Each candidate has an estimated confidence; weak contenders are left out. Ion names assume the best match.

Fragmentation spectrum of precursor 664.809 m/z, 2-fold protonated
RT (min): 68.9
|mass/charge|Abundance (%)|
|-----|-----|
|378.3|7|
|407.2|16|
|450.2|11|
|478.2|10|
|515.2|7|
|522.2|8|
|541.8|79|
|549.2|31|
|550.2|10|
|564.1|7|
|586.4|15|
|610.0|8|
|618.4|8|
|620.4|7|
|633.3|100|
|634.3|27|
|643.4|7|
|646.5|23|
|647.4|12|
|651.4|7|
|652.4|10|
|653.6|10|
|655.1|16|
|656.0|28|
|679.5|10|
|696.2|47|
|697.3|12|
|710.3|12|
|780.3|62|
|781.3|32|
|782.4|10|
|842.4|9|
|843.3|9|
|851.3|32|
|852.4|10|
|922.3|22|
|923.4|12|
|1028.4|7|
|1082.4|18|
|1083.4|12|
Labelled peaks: y3 (378.3), y6 (633.3), y7 (780.3), y8 (851.3), y9 (922.3), y10 (1082.4), y10^2 (541.8), b3 (407.2), b4 (478.2), b5 (549.2), b6 (696.2), a4 (450.2), p-H2O^2 (656.0), b5+i (550.2), y6+i (634.3), b6+i (697.3), y7+i (781.3), y8+i (852.4), y9+i (923.4), y10+i (1083.4)
Possible sequences:
* FVC[+57.0215]AAFPSAC[+71.0371]GK (confidence 0.70)
Observed mass: 1327.603 Da

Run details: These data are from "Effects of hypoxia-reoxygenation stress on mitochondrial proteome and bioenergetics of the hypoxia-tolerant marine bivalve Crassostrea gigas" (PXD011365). The specimen is from Magallana gigas. The digesting enzyme was trypsin. For these spectra the fragmentation method was CID. Fragment tolerance: 0.5 m/z.